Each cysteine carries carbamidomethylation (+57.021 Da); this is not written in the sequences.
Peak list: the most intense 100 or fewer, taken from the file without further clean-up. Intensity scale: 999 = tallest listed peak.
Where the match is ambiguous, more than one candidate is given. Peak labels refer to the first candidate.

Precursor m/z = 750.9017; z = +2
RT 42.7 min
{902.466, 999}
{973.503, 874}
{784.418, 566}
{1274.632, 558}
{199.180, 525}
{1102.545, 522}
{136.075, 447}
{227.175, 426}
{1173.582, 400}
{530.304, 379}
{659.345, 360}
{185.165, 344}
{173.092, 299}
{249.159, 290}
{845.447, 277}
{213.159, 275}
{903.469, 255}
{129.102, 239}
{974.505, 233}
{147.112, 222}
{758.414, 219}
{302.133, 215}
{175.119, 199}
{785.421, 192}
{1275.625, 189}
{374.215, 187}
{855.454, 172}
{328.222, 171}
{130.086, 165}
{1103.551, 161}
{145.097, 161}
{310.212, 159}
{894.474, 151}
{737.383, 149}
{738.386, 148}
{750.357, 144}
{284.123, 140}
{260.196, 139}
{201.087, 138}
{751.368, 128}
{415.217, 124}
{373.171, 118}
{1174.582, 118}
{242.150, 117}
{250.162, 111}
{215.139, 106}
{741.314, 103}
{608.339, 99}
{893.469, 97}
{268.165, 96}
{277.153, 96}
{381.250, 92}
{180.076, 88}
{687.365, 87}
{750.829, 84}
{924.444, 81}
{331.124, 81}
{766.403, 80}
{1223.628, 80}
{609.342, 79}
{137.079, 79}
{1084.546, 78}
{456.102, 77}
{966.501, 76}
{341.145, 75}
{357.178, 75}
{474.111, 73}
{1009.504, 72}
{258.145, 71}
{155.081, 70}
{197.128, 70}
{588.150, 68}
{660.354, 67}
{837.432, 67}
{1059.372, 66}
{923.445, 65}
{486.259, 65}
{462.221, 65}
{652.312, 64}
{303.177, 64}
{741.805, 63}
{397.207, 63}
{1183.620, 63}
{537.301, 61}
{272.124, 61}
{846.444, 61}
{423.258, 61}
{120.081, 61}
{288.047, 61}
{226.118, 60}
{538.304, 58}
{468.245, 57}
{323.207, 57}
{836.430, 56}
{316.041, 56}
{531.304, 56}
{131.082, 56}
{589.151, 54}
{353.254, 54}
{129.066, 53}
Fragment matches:
mz,ion
129.066,int AG
145.097,int TA-CO
155.081,int TA-H2O
173.092,int TA
175.119,y1
197.128,int LT-H2O
199.180,a2
201.087,int AE
215.139,int LT
227.175,b2
272.124,int AEA
284.123,int TAE-H2O
302.133,int TAE
303.177,y2
310.212,b3-H2O
328.222,b3
357.178,int EGVA
373.171,int TAEA
374.215,y3
381.250,b4-H2O
415.217,int LTAE
530.304,y5
531.304,y5 M+1
659.345,y6
660.354,y6 M+1
758.414,y7
845.447,y8
846.444,y8 M+1
902.466,y9
903.469,y9 M+1
973.503,y10
974.505,y10 M+1
1102.545,y11
1103.551,y11 M+1
1173.582,y12
1174.582,y12 M+1
1274.632,y13
1275.625,y13 M+1
Possible sequences: {"ILTAEAGSVEGVAQR": 0.99}
Mods: none
Mass error: -3.7 ppm
Cleavages seen: 12 of 14
Protein: Tectonic-2 (Tctn2, Q2MV57)
Protein positions: 565-579
Neutral mass: 1499.789 Da

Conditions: Sample from Mus musculus. Proteomic profiling of mouse male germ cells isolated at nine sub-stages of spermatogenesis, from spermatogonia through meiosis to round spermatids. Each sample's peptides were split into five high-pH fractions and each fraction was analysed three times. The sample: material: male germ cells; time: round spermatids; fraction: fraction 1. The proteins underwent trypsin digestion. Run on Q Exactive HF, fragmented with HCD.